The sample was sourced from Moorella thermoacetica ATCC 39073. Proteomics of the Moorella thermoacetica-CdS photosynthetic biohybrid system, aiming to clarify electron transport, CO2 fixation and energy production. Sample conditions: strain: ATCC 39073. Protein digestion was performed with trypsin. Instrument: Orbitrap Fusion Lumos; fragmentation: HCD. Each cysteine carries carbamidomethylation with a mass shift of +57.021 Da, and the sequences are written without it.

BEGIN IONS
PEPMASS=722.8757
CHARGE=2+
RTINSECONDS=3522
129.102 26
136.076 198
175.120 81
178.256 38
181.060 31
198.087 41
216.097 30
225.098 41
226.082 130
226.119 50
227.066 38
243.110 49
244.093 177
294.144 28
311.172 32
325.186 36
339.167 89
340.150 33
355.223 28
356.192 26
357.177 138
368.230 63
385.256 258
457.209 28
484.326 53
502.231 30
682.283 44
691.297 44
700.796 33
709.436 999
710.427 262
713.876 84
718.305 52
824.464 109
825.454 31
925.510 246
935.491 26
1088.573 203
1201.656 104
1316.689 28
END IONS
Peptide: QN(deam)LYTDPQVPIR, probability 90% or Q(deam)NLYTDPQVPIR, probability 10%
Molecular formula: C64H101N17O21 | Calculated mass: 1443.7358 Da | Error: +0.7 ppm | Explained intensity: 81% | Bonds covered: 9 of 11 | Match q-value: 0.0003 | Neutral mass: 1443.737 Da
Peak identities for the first candidate:
- y6, 709.436
- y3, 385.256
- y8, 925.510
- y9, 1088.573
- immonium Y, 136.076
- b2, 244.093
- b3, 357.177
- b2-H2O, 226.082
- y7, 824.464
- y10, 1201.656
- b3-H2O, 339.167
- parent-H2O^2, 713.876
- y1, 175.120
- y3-NH3, 368.230
- y4, 484.326
- b6-H2O, 718.305
- int PQ, 226.119
- b2-NH3, 227.066
- int PQV, 325.186
- b3-NH3, 340.150
- a2, 216.097
- b4-H2O, 502.231
- y11, 1316.689
- y6^2, 355.223